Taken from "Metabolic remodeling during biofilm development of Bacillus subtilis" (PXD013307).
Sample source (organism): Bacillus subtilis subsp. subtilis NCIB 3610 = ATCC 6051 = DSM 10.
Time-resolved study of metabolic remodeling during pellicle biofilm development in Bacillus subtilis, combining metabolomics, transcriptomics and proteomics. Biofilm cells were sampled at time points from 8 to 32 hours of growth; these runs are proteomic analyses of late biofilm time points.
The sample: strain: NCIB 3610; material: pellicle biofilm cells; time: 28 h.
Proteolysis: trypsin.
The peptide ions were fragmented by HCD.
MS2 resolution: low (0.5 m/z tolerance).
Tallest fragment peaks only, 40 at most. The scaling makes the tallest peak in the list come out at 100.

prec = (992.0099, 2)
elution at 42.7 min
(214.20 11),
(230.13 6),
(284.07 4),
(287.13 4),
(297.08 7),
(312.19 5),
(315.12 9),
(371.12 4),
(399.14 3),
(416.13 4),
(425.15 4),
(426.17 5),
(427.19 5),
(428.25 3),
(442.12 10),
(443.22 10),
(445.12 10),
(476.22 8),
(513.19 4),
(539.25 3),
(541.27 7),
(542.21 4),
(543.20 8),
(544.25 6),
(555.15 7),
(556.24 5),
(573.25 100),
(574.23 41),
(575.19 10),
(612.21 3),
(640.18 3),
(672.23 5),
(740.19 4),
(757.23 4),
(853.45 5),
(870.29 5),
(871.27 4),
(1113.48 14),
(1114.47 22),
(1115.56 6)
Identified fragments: 476.22 y4+, 573.25 y5+, 672.23 y6+, 1113.48 y11+, 214.20 b2+, 315.12 b3+, 443.22 b4+, 757.23 b7+, 870.29 b8+, 555.15 y5-H2O+, 297.08 b3-H2O+, 425.15 b4-H2O+, 426.17 b4-NH3+, 612.21 b6-NH3+, 740.19 b7-NH3+, 853.45 b8-NH3+, 287.13 a3+, 574.23 y5+ M+1, 871.27 b8+ M+1
Peptide call: NVTQGEQIPAMAAVPPTMK
Assignment confidence: 0.90
Not ruled out: none found
Modified residues: none
Chemical formula: C85H143N23O27S2
Theoretical neutral mass: 1981.9965 Da
Precursor error: +4.4 ppm
Share of listed intensity explained: 65%
Bonds covered: 8 of 18
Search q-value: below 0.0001
Order taken from the database: N1-V2, G5-Q7, P9-A13, P16-K19